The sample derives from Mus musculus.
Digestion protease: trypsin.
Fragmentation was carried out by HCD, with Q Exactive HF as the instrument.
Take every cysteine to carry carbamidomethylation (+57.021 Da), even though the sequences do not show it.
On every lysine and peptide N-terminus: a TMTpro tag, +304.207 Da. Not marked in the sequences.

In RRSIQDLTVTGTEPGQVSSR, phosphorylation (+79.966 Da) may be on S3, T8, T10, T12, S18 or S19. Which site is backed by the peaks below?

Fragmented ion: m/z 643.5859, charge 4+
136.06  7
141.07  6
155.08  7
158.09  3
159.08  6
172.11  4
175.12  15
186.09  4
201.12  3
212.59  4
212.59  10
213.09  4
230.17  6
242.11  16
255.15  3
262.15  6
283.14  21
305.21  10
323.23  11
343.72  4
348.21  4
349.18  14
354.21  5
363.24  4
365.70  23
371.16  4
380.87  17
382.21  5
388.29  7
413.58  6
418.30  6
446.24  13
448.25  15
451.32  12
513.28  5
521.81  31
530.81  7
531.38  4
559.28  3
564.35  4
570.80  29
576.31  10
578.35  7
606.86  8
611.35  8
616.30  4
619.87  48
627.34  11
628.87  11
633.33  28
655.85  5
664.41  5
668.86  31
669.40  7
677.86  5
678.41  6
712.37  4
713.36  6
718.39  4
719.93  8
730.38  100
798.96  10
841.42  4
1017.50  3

Localization to S3 is in line with b6^3 at 380.87, b6^2 at 570.80 and b7^2 at 627.34; localization to T8 is not. The evidence from b6^3 at 380.87, b6^2 at 570.80 and b7^2 at 627.34 fits S3 and not T10. The evidence from b6^3 at 380.87, b6^2 at 570.80 and b7^2 at 627.34 fits S3 and not T12. The site is S3, and the peptide is written RRS(+79.97)IQDLTVTGTEPGQVSSR.

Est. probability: 99%
Annotated peaks:
int. TG-H2O	141.07
int. PG	155.08
y1-NH3	158.09
int. TG	159.08
y1	175.12
int. GQ	186.09
int. TV	201.12
y2	262.15
int. PGQ	283.14
tag ion	305.21
b3-H3PO4^2	343.72
y3	349.18
y7^2	365.70
b6^3	380.87
int. PGQV	382.21
y4	448.25
b5^2	513.28
b6-H3PO4^2	521.81
y5-NH3	559.28
b6^2	570.80
y5	576.31
b7-H3PO4^2	578.35
y6-NH3	616.30
b7^2	627.34
b8-H3PO4^2	628.87
y6	633.33
b8-H2O^2	668.86
b8^2	677.86
b9-H3PO4^2	678.41
y7-H2O	712.37
y7-NH3	713.36
b9-H2O^2	718.39
y7	730.38
y8-H2O	841.42
y10	1017.50